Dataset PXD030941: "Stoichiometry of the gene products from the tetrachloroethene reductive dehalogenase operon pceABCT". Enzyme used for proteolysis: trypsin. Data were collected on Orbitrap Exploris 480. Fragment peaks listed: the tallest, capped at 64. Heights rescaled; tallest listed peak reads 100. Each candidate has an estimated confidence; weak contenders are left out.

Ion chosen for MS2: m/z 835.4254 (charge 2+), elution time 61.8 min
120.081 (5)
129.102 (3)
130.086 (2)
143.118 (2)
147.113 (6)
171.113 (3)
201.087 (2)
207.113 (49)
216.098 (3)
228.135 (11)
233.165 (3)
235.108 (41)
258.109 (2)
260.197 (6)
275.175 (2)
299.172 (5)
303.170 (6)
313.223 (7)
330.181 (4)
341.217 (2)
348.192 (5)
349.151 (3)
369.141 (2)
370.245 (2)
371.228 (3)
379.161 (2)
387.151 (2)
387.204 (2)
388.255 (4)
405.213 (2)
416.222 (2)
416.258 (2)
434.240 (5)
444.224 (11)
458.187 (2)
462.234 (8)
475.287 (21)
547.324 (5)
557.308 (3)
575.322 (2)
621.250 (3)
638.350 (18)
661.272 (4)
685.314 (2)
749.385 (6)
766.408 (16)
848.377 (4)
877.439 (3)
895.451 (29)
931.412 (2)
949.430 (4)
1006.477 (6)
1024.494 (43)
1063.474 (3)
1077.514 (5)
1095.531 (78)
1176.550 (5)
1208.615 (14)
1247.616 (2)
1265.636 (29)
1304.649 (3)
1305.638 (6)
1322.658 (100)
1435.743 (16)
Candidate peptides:
* SFIGGLAEEQYSQIK, 99%
Modifications: none
Elemental formula: C75H116N18O25
Intensity explained: 92%
Cleavage: one end was not made by the enzyme
Residues whose order the peaks leave open: S1-F2
Identified fragments: y12 at 1322.658 | y9 at 1095.531 | a2 at 207.113 | y8 at 1024.494 | b2 at 235.108 | y11 at 1265.636 | y7 at 895.451 | y4 at 475.287 | y5 at 638.350 | y13 at 1435.743 | y6 at 766.408 | y10 at 1208.615 | IGG internal at 228.135 | b5-H2O at 444.224 | b5 at 462.234 | y12-NH3 at 1305.638 | y8-H2O at 1006.477 | y6-NH3 at 749.385 | y1 at 147.113 | y2 at 260.197 | GGLA internal at 299.172 | b3 at 348.192 | y9-H2O at 1077.514 | imm(F) at 120.081 | a5 at 434.240 | a6 at 547.324 | y3 at 388.255 | b3-H2O at 330.181 | y3-NH3 at 371.228 | y12-H2O at 1304.649 | b6-H2O at 557.308 | IG internal at 171.113 | y7-H2O at 877.439 | SQ internal at 216.098 | y1-H2O at 129.102 | b6 at 575.322 | QYS internal at 379.161 | y1-NH3 at 130.086 | EEQ-H2O internal at 369.141 | y3-H2O at 370.245 | y11-H2O at 1247.616 | b4-H2O at 387.204 | AEEQ internal at 458.187 | b4 at 405.213 | AE internal at 201.087 | IG-CO internal at 143.118 | IGGL internal at 341.217 | EQ internal at 258.109 | EEQ internal at 387.151